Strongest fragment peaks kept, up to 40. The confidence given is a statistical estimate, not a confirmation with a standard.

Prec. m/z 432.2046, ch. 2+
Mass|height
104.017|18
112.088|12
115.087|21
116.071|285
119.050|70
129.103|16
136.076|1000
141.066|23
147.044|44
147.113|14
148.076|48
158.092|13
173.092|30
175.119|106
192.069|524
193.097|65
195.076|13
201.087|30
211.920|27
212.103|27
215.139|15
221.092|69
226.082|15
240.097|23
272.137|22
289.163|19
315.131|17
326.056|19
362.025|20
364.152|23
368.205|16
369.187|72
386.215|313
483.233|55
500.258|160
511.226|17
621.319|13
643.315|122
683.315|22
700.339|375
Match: YGE(me)NPNR [0.90]
Molecular formula: C36H54N12O13
Backbone bonds with an ion: 6 of 6
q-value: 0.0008
Source protein: Glycine--tRNA ligase alpha subunit (glyQ, P54380)
Protein positions: 64-70
Protein's organism: Bacillus subtilis
Measured neutral mass: 862.395 Da
Residues whose order the peaks leave open: none
Ions assigned:
136.076 Y immonium
700.339 y6
386.215 y3
500.258 y4
643.315 y5
175.119 y1
369.187 y3-NH3
221.092 b2
193.097 a2
483.233 y4-NH3
201.087 internal GE(me)
173.092 internal GE(me)-CO
212.103 internal NP
364.152 b3
272.137 y2-NH3
683.315 y6-NH3
289.163 y2
315.131 internal GE(me)N
368.205 y3-H2O
158.092 y1-NH3
112.088 R-NH3 immonium

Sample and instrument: Source species: Bacillus subtilis subsp. subtilis str. 168. Digestion enzyme: trypsin. The mass spectrometer used for acquisition was Q Exactive.